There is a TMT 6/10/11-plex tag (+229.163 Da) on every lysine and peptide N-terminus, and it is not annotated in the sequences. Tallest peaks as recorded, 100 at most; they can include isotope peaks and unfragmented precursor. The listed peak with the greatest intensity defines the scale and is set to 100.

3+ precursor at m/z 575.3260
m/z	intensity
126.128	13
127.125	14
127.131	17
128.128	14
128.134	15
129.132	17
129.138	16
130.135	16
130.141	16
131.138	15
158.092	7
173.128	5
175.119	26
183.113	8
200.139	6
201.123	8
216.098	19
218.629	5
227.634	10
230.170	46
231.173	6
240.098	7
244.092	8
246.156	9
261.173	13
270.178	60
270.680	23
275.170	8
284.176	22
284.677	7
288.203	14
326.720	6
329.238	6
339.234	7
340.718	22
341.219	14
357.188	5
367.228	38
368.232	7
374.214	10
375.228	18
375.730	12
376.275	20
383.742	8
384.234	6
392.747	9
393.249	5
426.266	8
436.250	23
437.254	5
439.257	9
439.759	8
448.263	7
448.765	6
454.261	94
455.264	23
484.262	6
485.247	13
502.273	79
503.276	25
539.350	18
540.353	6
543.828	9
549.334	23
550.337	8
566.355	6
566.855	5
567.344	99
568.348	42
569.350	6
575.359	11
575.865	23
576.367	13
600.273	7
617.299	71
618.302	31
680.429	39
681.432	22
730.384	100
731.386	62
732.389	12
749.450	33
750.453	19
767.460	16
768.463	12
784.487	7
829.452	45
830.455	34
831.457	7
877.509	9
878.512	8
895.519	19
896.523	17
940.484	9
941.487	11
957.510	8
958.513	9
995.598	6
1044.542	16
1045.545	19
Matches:
  HSILSQVLDQQAR, firm
Modified residues: only the fixed ones
Formula: C71[13C]4H127N22[15N]O23
Explained intensity: 86%
Cleavages seen: 12 of 12
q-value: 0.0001
Protein match: GEO07442p1 (PDCD-5, Q9VUZ8)
Position in protein: 45-57
Observed mass: 1722.956 Da
Interpreted peaks: 126.128 tag reporter; 127.125 tag reporter; 127.131 tag reporter; 128.128 tag reporter; 128.134 tag reporter; 129.132 tag reporter; 129.138 tag reporter; 130.135 tag reporter; 130.141 tag reporter; 131.138 tag reporter; 158.092 y1-NH3; 173.128 int. SI-CO; 175.119 y1; 183.113 int. SI-H2O; 201.123 int. SI; 216.098 int. SQ; 218.629 b2-H2O(2+); 227.634 b2(2+); 230.170 whole tag; 231.173 whole tag iso1; 244.092 int. DQ; 246.156 y2; 275.170 b3-H2O(2+); 284.176 b3(2+); 284.677 b3(2+) iso1; 339.234 a1; 340.718 b4(2+); 341.219 int. QVL; 357.188 y3-NH3; 367.228 b1; 368.232 b1 iso1; 374.214 y3; 375.228 b5-H2O(2+); 375.730 b5-H2O(2+) iso1; 384.234 b5(2+); 426.266 a2; 436.250 b2-H2O; 437.254 b2-H2O iso1; 439.257 b6-H2O(2+); 439.759 b6-H2O(2+) iso1; 448.263 b6(2+); 448.765 b6(2+) iso1; 454.261 b2; 455.264 b2 iso1; 484.262 y4-H2O; 485.247 y4-NH3; 502.273 y4; 503.276 y4 iso1; 539.350 a3; 540.353 a3 iso1; 549.334 b3-H2O; 550.337 b3-H2O iso1; 567.344 b3; 568.348 b3 iso1; 569.350 b3 iso2; 600.273 y5-NH3; 617.299 y5; 618.302 y5 iso1; 680.429 b4; 681.432 b4 iso1; 730.384 y6; 731.386 y6 iso1; 732.389 y6 iso2; 749.450 b5-H2O; 750.453 b5-H2O iso1; 767.460 b5; 768.463 b5 iso1; 829.452 y7; 830.455 y7 iso1; 831.457 y7 iso2; 877.509 b6-H2O; 878.512 b6-H2O iso1; 895.519 b6; 896.523 b6 iso1; 940.484 y8-NH3; 941.487 y8-NH3 iso1; 957.510 y8; 958.513 y8 iso1; 1044.542 y9; 1045.545 y9 iso1

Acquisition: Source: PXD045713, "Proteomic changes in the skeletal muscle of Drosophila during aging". The biological source of the sample is Drosophila melanogaster. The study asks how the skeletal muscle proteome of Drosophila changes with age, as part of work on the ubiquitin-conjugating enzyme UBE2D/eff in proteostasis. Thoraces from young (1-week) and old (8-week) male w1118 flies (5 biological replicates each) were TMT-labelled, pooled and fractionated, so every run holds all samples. The sample: run type: fraction series; strain: w1118; material: thorax (skeletal muscle), male; mixed conditions: age 1 week and 8 weeks; fraction: 6. Proteins were cut into peptides with trypsin. MS/MS on Orbitrap Fusion, fragmentation by HCD.